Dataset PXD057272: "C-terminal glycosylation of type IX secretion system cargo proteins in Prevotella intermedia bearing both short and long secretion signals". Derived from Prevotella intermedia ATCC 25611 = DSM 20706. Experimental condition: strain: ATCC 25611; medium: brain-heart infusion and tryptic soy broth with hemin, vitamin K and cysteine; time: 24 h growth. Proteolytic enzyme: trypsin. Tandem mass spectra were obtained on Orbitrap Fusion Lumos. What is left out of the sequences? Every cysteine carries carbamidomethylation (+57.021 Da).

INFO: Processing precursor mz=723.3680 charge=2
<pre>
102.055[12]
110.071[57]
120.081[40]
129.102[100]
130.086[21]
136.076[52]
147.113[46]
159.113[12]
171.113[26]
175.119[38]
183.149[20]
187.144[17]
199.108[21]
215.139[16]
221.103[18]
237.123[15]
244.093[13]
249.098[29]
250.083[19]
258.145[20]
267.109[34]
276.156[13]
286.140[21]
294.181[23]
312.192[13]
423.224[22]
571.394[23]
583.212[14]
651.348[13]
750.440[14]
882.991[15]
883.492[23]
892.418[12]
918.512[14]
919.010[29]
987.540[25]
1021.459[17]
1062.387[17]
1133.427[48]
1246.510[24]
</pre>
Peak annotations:
y(1) +K 147.113
y(2) +E 276.156
y(3) +F 423.224
y(6) +TII 750.440
b(2) +[Acetyl]-NS 244.093
b(5) +DSH 583.212
y(1)-H2O 129.102
y(1)-NH3 130.086
y(2)-H2O 258.145
b(8)-H2O 892.418
imm. E 102.055
imm. H 110.071
imm. F 120.081
Shortlist:
1. [Acetyl]-NSDSHITIIFEK (prob. 85%)
2. something else (prob. 15%)
Elemental formula: C64H100N16O22; Monoisotopic mass: 1444.7198 Da